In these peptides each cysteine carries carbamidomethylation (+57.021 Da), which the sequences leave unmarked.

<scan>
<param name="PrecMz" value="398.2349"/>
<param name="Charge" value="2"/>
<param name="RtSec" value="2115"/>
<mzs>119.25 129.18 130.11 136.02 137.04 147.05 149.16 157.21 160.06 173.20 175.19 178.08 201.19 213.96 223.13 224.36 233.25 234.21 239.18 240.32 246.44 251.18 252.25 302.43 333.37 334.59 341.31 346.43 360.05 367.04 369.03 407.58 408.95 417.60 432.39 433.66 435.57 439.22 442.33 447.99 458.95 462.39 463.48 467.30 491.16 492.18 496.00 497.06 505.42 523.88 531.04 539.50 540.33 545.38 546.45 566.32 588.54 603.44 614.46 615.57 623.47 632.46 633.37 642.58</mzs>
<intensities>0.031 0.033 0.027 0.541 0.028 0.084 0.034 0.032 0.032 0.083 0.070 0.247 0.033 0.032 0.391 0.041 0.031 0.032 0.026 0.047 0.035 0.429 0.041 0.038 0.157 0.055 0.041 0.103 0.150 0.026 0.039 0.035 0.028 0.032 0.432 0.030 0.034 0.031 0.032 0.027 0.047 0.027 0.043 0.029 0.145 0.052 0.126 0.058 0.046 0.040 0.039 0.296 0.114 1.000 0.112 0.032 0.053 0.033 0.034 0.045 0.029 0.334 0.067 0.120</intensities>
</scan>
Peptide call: YSLVSVK
How sure: 0.99
Mods: none
Mass error: +1.8 ppm
Fragment annotation: 129.18 is y_1-H2O, 147.05 is y_1, 223.13 is a_2, 233.25 is b_2-H2O, 251.18 is b_2, 333.37 is y_3, 432.39 is y_4, 545.38 is y_5, 546.45 is y_5 M+1, 614.46 is y_6-H2O, 632.46 is y_6, 633.37 is y_6 M+1

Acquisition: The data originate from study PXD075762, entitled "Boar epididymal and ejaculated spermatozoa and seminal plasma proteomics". The sample analysed here came from Sus scrofa domesticus. Recorded for this sample: strain: Pietrain; material: epididymal spermatozoa; health: mature fertile; fraction: gel band 17; extract: SDS extraction, SDS-PAGE in-gel tryptic digest. The proteins were cleaved with trypsin. Acquisition: CID on LTQ Orbitrap Velos. Expect fragment mass errors of up to 0.5 m/z.